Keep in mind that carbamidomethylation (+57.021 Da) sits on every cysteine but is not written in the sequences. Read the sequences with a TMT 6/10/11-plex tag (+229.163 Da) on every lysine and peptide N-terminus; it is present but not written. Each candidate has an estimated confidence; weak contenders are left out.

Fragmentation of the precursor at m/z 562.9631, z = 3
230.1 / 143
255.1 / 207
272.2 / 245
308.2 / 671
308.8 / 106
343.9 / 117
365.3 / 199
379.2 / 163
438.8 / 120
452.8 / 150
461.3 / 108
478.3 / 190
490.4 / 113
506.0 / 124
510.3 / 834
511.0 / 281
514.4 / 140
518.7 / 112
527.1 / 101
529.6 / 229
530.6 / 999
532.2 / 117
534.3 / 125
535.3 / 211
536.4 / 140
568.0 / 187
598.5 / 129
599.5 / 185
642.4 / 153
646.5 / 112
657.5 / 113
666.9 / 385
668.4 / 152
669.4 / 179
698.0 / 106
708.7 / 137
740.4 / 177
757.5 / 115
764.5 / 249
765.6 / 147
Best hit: RGGDAAFDDPALPR, probability 99%
Calculated monoisotopic mass: 1685.8688 Da
Error: -0.8 ppm
Intensity explained: 42%
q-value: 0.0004
Precursor neutral mass: 1685.867 Da
Explained peaks: b8²⁺ 510.3, b4²⁺ 308.2, y2 272.2, y5-H2O 535.3, y2-NH3 255.1, b9²⁺ 568.0, b5-NH3 669.4, b6-NH3 740.4, b6²⁺ 379.2, y6 668.4, b7²⁺ 452.8, b12²⁺ 708.7, b5²⁺ 343.9, b6 757.5

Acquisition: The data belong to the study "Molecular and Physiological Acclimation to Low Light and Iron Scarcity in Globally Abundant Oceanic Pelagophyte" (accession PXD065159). The sample was prepared from Pelagomonas calceolata. Protease used: trypsin. Acquisition details: instrument LTQ Orbitrap Velos, fragmentation CID. MS2 resolution: low (0.5 m/z tolerance).